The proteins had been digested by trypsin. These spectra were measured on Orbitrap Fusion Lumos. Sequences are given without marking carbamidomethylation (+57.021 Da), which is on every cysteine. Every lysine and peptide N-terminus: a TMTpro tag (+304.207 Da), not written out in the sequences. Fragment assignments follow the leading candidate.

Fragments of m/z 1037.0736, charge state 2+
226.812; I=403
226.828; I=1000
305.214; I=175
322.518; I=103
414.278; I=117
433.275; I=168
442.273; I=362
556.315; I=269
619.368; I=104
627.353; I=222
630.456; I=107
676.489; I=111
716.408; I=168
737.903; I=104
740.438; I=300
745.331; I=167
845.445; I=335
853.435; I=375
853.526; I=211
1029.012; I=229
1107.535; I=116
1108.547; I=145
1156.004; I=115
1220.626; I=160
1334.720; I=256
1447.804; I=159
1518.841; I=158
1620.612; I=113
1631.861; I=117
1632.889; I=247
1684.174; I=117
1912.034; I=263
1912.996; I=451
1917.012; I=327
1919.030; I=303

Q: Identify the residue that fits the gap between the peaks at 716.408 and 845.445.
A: The gap comes to 129.037. The residue that fits is glutamate (E), residue mass 129.043.

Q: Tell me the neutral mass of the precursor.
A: With 1.00728 as the proton mass, (m/z − 1.00728) × 2 = 2072.133 Da.

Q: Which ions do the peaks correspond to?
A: y7 at 716.41, y8 +E at 845.45, y10 +FD at 1107.54, y11 +I at 1220.63, y15 at 1631.86, b1 +H at 442.27, b2 +N at 556.32, b3 +A at 627.35, b4 +L at 740.44, b5 +L at 853.53, a1 at 414.28, cleaved tag at 305.21, y10 M+1 at 1108.55

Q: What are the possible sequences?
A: HNALLIFDEVQTGVGR (confidence 99%)

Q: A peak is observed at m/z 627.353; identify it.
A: Peak m/z 627.353 -> b3: the first 3 residues (HNA), charge 1+.